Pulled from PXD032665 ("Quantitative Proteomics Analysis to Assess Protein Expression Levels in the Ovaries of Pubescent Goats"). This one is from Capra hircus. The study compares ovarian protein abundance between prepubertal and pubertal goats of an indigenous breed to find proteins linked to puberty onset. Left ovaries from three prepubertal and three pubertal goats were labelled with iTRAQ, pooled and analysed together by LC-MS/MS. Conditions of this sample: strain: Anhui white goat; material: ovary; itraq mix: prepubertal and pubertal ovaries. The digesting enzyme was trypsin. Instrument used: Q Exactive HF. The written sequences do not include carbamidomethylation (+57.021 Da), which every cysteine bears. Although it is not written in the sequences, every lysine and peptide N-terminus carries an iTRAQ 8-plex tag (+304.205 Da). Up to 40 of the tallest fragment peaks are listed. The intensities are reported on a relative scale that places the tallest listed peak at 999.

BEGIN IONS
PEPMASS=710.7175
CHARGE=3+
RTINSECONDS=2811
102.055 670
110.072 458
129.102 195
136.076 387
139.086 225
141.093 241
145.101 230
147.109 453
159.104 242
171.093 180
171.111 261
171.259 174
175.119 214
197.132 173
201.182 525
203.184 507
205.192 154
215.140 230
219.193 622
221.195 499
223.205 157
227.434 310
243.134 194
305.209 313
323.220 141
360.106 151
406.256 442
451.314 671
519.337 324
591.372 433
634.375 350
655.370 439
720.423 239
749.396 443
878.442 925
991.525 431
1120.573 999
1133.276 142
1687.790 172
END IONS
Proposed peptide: TLN(deam)DELEIIEGM(ox)K (99%)
Chemical formula: C78[13C]14H156N20[15N]2O32S; Calculated mass: 2129.1387 Da; Precursor mass error: -3.8 ppm; Share of listed intensity explained: 46%; Organism: Capra hircus; Precursor neutral mass: 2129.131 Da
Matched peaks: 102.06 is immonium E, 305.21 is intact tag, 406.26 is b(1), 451.31 is y(1), 519.34 is b(2), 591.37 is y(3)-CH4SO, 634.38 is b(3), 655.37 is y(3), 749.40 is b(4), 878.44 is b(5), 991.53 is b(6), 1120.57 is b(7)